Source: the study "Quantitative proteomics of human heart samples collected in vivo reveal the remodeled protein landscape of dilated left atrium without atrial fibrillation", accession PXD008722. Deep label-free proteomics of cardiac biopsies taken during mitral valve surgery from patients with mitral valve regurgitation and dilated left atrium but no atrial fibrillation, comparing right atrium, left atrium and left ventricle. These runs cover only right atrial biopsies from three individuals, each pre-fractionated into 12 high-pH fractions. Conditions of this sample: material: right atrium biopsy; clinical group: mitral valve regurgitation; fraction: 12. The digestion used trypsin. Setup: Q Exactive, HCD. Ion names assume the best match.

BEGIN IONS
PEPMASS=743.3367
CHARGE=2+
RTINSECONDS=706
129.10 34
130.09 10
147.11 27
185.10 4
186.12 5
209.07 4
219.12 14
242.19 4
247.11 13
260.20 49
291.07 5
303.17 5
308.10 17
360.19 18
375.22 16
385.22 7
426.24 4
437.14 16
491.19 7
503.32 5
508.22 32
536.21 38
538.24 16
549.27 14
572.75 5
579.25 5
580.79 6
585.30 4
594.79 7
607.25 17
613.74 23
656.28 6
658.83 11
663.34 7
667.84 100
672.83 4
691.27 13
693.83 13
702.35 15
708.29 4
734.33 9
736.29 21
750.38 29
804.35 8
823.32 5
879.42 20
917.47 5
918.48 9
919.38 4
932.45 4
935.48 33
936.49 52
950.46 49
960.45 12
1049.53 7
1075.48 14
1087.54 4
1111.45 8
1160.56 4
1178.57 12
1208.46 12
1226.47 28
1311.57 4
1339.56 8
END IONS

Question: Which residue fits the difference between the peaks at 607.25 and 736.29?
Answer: Subtraction gives 129.04, which matches the residue mass of glutamate (E) (129.04).

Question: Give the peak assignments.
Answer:
mz,ion
147.11,y1
260.20,y2
375.22,y3
503.32,y4
663.34,y5
750.38,y6
879.42,y7
950.46,y8
1049.53,y9
1178.57,y10
667.84,y11^2
308.10,b2
437.14,b3
536.21,b4
607.25,b5
736.29,b6
823.32,b7
1111.45,b9
1226.47,b10
613.74,b10^2
1339.56,b11
129.10,y1-18
130.09,y1-17
242.19,y2-18
932.45,y8-18
1160.56,y10-18
658.83,y11-18^2
291.07,b2-17
1208.46,b10-18
508.22,a4
579.25,a5
708.29,a6
1311.57,a11
734.33,precursor-18^2
385.22,internal REV
491.19,internal SC[+57.0215]KD

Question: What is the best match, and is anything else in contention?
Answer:
- C[+47.9847]REVAESC[+57.0215]KDIK 90%